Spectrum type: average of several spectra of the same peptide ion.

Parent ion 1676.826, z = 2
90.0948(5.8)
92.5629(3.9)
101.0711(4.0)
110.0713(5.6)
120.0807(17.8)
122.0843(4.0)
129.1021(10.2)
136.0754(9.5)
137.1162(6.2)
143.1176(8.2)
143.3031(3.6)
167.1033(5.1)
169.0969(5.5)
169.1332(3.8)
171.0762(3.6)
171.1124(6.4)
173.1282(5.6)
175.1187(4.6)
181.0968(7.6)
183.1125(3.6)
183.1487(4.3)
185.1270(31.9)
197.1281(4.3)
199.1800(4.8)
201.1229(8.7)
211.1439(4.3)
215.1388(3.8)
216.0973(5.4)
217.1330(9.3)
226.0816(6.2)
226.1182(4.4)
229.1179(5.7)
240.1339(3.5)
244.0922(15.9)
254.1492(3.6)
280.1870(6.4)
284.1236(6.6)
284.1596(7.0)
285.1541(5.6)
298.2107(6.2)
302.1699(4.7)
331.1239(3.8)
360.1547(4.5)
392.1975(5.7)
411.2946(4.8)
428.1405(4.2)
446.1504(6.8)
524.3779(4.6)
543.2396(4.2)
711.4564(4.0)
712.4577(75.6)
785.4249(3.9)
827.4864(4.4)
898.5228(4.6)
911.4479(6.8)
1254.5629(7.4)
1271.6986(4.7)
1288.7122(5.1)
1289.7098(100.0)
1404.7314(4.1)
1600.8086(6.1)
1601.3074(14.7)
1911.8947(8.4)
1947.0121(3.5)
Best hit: GINESDMVLMPDAST(cam)AVIDPFFADSTLIIR(cam)
Estimated probability: 60%
Other possibilities: LDQMMESVSQLLQLARAGQSFSSGNYQHVK (prob. 15%)
Marked peaks for the leading candidate: 120.0807 (F immonium); 143.1176 (a2+); 171.1124 (b2+); 285.1541 (b3+)

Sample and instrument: Organism(s): Escherichia coli. How were the ions fragmented? By HCD.